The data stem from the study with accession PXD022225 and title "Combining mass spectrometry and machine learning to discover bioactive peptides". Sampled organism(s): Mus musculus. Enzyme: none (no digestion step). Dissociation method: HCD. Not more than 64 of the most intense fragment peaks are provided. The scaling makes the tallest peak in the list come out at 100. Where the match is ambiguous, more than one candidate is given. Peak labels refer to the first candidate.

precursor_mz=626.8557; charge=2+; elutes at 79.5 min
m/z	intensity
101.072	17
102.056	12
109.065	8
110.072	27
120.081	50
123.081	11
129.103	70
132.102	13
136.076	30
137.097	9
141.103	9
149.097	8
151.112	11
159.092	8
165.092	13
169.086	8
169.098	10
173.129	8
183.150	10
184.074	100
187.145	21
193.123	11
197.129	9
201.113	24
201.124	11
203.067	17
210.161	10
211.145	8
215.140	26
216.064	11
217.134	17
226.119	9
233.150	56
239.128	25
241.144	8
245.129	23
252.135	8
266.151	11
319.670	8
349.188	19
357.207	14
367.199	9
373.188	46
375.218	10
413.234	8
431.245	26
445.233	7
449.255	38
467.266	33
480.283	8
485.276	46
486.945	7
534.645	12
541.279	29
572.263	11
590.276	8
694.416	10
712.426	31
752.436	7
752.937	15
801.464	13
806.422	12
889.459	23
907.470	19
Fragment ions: 101.072 [immonium Q], 120.081 [immonium F], 132.102 [y1], 215.140 [y2-H2O], 217.134 [a2], 233.150 [y2], 245.129 [b2], 266.151 [internal-PAP], 367.199 [internal-PPAT], 373.188 [b3], 480.283 [internal-PPATL], 541.279 [b5], 694.416 [y7-H2O], 712.426 [y7], 806.422 [b8], 889.459 [b9-H2O], 907.470 [b9]
First choice: PFQPAPPATLTL
Chance of being right: 0.99
Other candidates: none in contention
Modified residues: none | Formula: C60H93N13O16 | Backbone bonds with an ion: 7 of 11 | Taxon: Mus musculus | Observed mass: 1251.697 Da | Order taken from the database: P1-F2, P4-A5, P6-A8